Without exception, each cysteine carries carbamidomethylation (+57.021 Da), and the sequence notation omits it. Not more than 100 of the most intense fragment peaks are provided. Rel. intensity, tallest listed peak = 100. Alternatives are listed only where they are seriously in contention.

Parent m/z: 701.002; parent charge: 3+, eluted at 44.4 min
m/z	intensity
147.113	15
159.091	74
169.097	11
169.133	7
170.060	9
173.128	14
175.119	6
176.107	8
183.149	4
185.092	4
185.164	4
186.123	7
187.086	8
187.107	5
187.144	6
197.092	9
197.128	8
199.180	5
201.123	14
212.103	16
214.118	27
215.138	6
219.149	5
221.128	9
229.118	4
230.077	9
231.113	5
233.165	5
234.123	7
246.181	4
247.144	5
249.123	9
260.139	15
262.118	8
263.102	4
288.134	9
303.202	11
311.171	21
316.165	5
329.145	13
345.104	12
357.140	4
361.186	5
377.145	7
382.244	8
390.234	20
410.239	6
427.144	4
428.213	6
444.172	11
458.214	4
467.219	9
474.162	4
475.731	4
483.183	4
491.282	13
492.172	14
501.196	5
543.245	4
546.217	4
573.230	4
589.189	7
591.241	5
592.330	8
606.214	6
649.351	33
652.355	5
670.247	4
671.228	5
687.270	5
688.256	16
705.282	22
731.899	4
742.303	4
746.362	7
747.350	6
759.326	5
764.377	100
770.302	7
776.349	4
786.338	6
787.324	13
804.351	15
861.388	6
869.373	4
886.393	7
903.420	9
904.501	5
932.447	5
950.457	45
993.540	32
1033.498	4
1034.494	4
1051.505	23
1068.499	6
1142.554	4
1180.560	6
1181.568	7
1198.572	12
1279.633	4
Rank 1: VNFDNDVVFTWN[+0.9840]GTTSGVK
Posterior probability: 99%
Lower-ranked matches: none close
Mods: deamidation on N12; Share of listed intensity explained: 69%; Protein: phosphoserine transaminase (Cthe_0295, A3DC54); Location: 130-148; Measured neutral mass: 2099.984 Da; Residues the ladder does not order: V1-N2, D4-D6
Fragment annotation: y1 at 147.113, imm. W at 159.091, a2 at 186.123, y4-NH3(2+) at 187.107, b2-NH3 at 197.092, b2 at 214.118, int. VF-CO at 219.149, int. FT-CO at 221.128, int. DN at 230.077, int. FT-H2O at 231.113, int. NF-CO at 234.123, y2 at 246.181, int. VF at 247.144, int. FT at 249.123, int. TW-CO at 260.139, int. NF at 262.118, int. FD at 263.102, int. TW at 288.134, y3 at 303.202, int. NDV at 329.145, int. DND at 345.104, b3 at 361.186, int. NFD at 377.145, y4 at 390.234, int. NDVV at 428.213, int. DNDV at 444.172, y9-NH3(2+) at 467.219, y9(2+) at 475.731, y5 at 491.282, int. FDND at 492.172, b5-NH3 at 573.230, y6 at 592.330, y7 at 649.351, b6-H2O at 687.270, b6-NH3 at 688.256, b6 at 705.282, y8-H2O at 746.362, y8-NH3 at 747.350, y8 at 764.377, b7-H2O at 786.338, b7-NH3 at 787.324, b7 at 804.351, b8-NH3 at 886.393, b8 at 903.420, y9-H2O at 932.447, y9 at 950.457, y10-H2O at 1033.498, y10-H2O M+1 at 1034.494, y10 at 1051.505, y11-H2O at 1180.560, y11-H2O M+1 at 1181.568, y11 at 1198.572, y12-H2O at 1279.633

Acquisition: Conditions of this sample: organism: SEM1b microbial consortium (Ruminiclostridium thermocellum, Coprothermobacter proteolyticus, Methanothermobacter thermautotrophicus and others); material: cells from culture; medium: spruce cellulose medium; time: 13 h. Digestion of the proteins employed trypsin. Mass spectrometer Q Exactive, fragmentation HCD.